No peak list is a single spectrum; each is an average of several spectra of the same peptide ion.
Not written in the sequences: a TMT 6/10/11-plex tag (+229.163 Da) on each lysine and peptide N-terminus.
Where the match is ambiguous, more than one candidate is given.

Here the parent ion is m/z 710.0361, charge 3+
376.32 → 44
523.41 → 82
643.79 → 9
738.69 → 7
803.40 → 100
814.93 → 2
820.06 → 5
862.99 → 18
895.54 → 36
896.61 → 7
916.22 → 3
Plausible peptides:
1. HYVEAGM[Oxidation]SLADWFK | 0.60
2. anything else | 0.40
Interpreted peaks:
376.32 → 44 = y1+
523.41 → 82 = y2+
643.79 → 9 = b10-H2O++
738.69 → 7 = ?
803.40 → 100 = b12++
814.93 → 2 = ?
820.06 → 5 = ?
862.99 → 18 = ?
895.54 → 36 = y5+
896.61 → 7 = y5+ isotope
916.22 → 3 = ?

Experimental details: Derived from Zea mays. Which fragmentation method? CID. Low-resolution MS/MS; allow 0.5 m/z on fragment masses.